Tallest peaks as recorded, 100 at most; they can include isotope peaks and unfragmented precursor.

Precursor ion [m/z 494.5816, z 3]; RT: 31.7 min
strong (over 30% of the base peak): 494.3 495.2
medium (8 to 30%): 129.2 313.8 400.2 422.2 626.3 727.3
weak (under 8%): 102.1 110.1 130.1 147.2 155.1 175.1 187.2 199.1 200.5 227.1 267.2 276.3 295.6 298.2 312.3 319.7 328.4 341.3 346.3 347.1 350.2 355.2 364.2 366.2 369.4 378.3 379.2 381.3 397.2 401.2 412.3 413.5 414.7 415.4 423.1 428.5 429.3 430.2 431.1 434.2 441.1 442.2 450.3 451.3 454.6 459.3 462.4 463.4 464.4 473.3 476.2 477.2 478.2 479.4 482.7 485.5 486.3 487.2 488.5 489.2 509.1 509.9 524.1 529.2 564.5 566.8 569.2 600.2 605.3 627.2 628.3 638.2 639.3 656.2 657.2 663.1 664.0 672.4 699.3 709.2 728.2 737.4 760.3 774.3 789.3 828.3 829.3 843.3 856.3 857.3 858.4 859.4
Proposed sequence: EREPGSAEPEPKR [very strong, 99%]
PTMs: none
Elemental formula: C61H100N20O23
Intensity explained: 22%
Organism: Mus musculus
Residues the ladder does not order: E1-G5, P11-K12
Ions assigned:
175.1 → y1+
313.8 → y5++
355.2 → b7-H2O++
364.2 → b7++
378.3 → y6++
400.2 → y3+
401.2 → y3+ iso1
529.2 → y4+
569.2 → b5+
626.3 → y5+
627.2 → y5+ iso1
638.2 → b6-H2O+
656.2 → b6+
657.2 → b6+ iso1
727.3 → b7+
728.2 → b7+ iso1
856.3 → b8+
857.3 → b8+ iso1

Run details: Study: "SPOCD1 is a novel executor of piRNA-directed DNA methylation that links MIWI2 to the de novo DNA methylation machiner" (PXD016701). Organism of origin: Mus musculus. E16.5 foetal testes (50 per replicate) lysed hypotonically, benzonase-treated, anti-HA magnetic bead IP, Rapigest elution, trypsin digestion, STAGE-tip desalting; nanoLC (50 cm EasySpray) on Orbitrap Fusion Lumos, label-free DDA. Experimental condition: material: foetal testis; time: embryonic day 16.5; genotype: Spocd1 HA-tagged (Spocd1HA/+); treatment: benzonase; extract: anti-HA immunoprecipitation. Peptides were produced with trypsin as the protease. Note that the data were acquired on Orbitrap Fusion Lumos with HCD fragmentation. Fragments were measured at unit resolution, so match them within 0.5 m/z.